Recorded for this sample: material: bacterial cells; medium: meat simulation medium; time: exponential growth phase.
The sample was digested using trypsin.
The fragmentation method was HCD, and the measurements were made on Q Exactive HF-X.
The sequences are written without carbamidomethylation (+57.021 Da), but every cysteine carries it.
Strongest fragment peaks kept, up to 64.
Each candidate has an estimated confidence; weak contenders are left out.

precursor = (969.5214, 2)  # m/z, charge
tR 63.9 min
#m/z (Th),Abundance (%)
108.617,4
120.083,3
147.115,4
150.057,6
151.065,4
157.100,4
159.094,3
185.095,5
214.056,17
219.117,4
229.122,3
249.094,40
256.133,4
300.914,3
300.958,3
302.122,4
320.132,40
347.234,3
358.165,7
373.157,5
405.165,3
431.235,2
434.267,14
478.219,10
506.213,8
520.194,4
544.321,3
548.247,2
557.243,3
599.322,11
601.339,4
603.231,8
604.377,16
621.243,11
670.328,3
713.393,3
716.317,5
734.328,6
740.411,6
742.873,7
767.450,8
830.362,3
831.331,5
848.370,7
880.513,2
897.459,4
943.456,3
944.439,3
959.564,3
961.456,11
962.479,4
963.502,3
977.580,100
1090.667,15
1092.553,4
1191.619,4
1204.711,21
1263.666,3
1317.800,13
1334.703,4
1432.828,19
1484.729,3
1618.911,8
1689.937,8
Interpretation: TM[Oxidation]AWDLNIPLYGISSLK (99%)
Elemental formula: C89H140N20O26S
Calculated monoisotopic mass: 1936.9968 Da
Precursor mass error: +16.2 ppm
Share of listed intensity explained: 77%
Measured neutral mass: 1937.028 Da
Ions assigned: 147.115 is y1, 159.094 is Imm-W, 185.095 is b2-CH4SO, 229.122 is DL internal, 249.094 is b2, 256.133 is b3-CH4SO, 302.122 is b3-H2O, 320.132 is b3, 347.234 is y3, 373.157 is AWD internal, 405.165 is M[Oxidation]AW internal, 431.235 is PLYG internal, 434.267 is y4, 478.219 is a4, 506.213 is b4, 520.194 is M[Oxidation]AWD internal, 544.321 is PLYGI internal, 557.243 is b5-CH4SO, 603.231 is b5-H2O, 604.377 is y6, 621.243 is b5, 670.328 is b6-CH4SO, 716.317 is b6-H2O, 734.328 is b6, 830.362 is b7-H2O, 848.370 is b7, 897.459 is b8-CH4SO, 943.456 is b8-H2O, 944.439 is b8-NH3, 959.564 is y9-H2O, 961.456 is b8, 977.580 is y9, 1090.667 is y10, 1204.711 is y11, 1317.800 is y12, 1432.828 is y13, 1618.911 is y14, 1689.937 is y15